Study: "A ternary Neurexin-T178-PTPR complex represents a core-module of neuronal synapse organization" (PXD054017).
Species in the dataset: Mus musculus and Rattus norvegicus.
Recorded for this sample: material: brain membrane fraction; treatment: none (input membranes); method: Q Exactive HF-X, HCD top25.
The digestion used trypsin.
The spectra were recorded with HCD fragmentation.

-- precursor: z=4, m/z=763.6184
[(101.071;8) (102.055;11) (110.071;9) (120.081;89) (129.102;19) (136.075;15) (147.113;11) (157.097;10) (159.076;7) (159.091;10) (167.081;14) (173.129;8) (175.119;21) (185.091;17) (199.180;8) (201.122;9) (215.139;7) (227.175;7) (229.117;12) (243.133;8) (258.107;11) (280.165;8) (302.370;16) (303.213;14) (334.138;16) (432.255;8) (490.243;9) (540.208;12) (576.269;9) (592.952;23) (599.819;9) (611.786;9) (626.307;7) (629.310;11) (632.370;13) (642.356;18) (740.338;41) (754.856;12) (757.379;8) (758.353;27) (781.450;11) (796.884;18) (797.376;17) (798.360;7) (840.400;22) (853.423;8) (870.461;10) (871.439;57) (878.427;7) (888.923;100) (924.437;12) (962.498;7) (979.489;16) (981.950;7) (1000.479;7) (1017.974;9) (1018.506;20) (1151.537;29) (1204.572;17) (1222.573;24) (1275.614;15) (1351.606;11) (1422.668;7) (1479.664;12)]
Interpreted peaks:
- 888.923: y(17)++
- 120.081: Imm-F
- 871.439: b(7)
- 740.338: y(14)++
- 1151.537: y(10)
- 758.353: b(6)
- 1222.573: y(11)
- 592.952: y(17)+++
- 840.400: y(16)++
- 175.119: y(1)
- 1018.506: b(8)
- 796.884: y(15)++
- 1204.572: b(10)
- 185.091: b(3)-H2O++
- 797.376: y(15)++ M+1
- 979.489: y(8)
- 334.138: int FAD
- 1275.614: b(11)
- 303.213: y(2)
- 632.370: y(5)
- 1479.664: y(14)
- 924.437: y(18)++
- 629.310: b(5)
- 102.055: Imm-E
- 1351.606: y(12)
- 258.107: int ADA
- 201.122: int SL
- 576.269: y(10)++
- 490.243: y(8)++
- 611.786: y(11)++
- 432.255: y(3)
- 243.133: int EL
- 173.129: int SL-CO
- 853.423: b(7)-H2O
- 215.139: int EL-CO
- 981.950: y(19)++
- 1000.479: b(8)-H2O
- 1422.668: y(13)
- 878.427: y(7)
Proposed peptides:
1) KEELEELFADAPSLGAEAGDTDMSIEKR - 99%
Modifications: none | Calculated mass: 3050.4390 Da | Precursor error: +1.8 ppm | Explained intensity: 74% | Protein match: Spectrin beta chain, erythrocytic (Sptb, P15508) | Protein positions: 1424-1451 | Organism: Mus musculus